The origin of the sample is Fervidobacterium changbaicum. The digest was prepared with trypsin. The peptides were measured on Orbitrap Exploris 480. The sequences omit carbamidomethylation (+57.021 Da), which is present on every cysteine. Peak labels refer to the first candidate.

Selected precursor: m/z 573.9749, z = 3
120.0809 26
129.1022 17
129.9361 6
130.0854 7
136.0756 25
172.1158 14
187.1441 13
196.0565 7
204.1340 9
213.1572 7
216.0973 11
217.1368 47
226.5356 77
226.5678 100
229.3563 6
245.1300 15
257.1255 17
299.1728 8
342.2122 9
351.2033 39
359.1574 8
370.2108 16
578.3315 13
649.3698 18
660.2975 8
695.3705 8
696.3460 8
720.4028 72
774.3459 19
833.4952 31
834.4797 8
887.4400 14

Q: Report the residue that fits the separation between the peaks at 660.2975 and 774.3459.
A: Here the gap is 114.0484, a match for asparagine (N) with its residue mass of 114.0429.

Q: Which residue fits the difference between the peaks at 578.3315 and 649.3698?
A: Gap: 71.0383 | Match: alanine (A) | Residue mass: 71.0371

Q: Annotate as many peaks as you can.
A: 204.1340 = y2 +GK, 351.2033 = y3 +F, 578.3315 = y5 +NI, 649.3698 = y6 +A, 720.4028 = y7 +A, 833.4952 = y8 +I, 245.1300 = b2 +MI, 660.2975 = b7, 774.3459 = b8 +N, 887.4400 = b9 +I, 129.1022 = y1-H2O, 130.0854 = y1-NH3, 217.1368 = a2, 257.1255 = int AAN, 299.1728 = int ANI, 359.1574 = int ASEA, 370.2108 = int IAAN, 120.0809 = F immonium

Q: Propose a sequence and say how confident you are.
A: MIASEAGNIIAANIFGK
Estimated confidence: 99%
Could also be: none

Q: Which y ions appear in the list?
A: y2, y3, y5, y6, y7 and y8.

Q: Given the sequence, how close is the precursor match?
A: Against the calculated m/z of 573.9748, the error is +0.2 ppm.

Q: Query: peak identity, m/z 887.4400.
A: m/z: 887.4400 | Ion: b9 | Description: the first 9 residues (MIASEAGNI), charge 1+

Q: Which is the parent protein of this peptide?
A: CDP-diacylglycerol--glycerol-3-phosphate 3-phosphatidyltransferase (pgsA, A0ABX5QV31), residues 104 to 120.